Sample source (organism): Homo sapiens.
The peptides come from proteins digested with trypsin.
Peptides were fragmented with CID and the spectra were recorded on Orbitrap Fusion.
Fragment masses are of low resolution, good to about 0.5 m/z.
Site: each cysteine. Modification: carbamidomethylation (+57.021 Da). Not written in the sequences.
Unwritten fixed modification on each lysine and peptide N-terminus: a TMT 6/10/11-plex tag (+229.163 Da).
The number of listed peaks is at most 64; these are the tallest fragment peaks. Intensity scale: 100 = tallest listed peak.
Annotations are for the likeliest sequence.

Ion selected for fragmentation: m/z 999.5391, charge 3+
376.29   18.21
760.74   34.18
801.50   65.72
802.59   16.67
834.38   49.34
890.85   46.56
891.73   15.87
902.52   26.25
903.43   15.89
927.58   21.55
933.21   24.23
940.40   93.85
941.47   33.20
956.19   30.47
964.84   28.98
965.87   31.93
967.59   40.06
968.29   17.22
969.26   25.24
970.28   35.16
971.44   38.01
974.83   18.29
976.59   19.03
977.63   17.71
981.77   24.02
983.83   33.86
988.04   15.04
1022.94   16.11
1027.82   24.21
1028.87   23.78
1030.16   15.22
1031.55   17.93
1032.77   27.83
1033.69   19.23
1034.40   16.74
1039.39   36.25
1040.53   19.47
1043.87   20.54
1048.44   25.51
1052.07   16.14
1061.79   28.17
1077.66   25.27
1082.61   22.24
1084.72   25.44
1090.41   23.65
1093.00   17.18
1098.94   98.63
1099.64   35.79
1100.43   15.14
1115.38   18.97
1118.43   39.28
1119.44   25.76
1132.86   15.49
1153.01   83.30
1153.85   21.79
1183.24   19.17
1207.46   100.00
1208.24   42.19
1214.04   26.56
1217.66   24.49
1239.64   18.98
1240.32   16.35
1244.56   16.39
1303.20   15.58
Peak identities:
760.74,b12++
801.50,y8
802.59,y8 isotope
834.38,b13++
890.85,b14++
902.52,y9
903.43,y9 isotope
940.40,b15++
983.83,b16++
988.04,y19++
1031.55,y10
1048.44,b17++
1098.94,b18++
1118.43,y11
1119.44,y11 isotope
1207.46,b9
1217.66,y12
1239.64,b21++
1303.20,b23++
Plausible peptides:
1) VVVCHVVGQAIQFLVSETPALGAGCR, probable
Molecular formula: C129[13C]4H219N36[15N]O37S2
Calculated monoisotopic mass: 2995.5939 Da
Precursor error: +0.5 ppm
Bonds covered: 11 of 25
From protein: C2 domain-containing protein 2 (C2CD2, Q9Y426)
Residues: 127-152
Taxon: Homo sapiens
Observed mass: 2995.595 Da